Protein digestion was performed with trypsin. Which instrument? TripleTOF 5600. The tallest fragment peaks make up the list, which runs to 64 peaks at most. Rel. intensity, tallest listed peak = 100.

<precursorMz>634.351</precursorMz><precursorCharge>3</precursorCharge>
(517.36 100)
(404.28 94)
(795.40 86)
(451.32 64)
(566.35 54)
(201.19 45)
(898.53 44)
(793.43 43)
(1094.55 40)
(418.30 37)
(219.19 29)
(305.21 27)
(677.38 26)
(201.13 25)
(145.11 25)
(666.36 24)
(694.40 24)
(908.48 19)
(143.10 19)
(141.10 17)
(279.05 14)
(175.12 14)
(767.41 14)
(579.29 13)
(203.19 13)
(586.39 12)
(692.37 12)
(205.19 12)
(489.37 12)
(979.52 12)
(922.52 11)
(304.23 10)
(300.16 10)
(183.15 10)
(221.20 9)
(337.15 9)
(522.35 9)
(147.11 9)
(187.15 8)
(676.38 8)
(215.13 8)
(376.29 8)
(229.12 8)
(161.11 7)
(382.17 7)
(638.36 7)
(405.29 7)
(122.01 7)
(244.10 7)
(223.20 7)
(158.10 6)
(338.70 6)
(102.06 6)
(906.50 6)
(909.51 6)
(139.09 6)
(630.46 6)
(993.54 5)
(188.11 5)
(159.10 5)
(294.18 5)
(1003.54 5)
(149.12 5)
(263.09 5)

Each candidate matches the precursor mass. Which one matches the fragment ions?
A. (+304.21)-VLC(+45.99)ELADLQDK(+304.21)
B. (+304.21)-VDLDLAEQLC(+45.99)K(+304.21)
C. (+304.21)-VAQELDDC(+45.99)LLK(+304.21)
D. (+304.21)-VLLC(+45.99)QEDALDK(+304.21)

The peptide is (+304.21)-VLC(+45.99)ELADLQDK(+304.21) (A).

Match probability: 99%
Assigned peaks: 102.06: immonium E, 263.09: int. LC(+45.99), 300.16: int. LAD, 305.21: tag ion, 338.70: y(3)-H2O 2+, 376.29: a(1), 404.28: b(1), 451.32: y(1), 489.37: a(2), 517.36: b(2), 566.35: y(2), 638.36: a(3), 666.36: b(3), 676.38: y(3)-H2O, 677.38: y(3)-NH3, 694.40: y(3), 767.41: a(4), 795.40: b(4), 908.48: b(5), 922.52: y(5), 979.52: b(6), 993.54: y(6), 1094.55: b(7)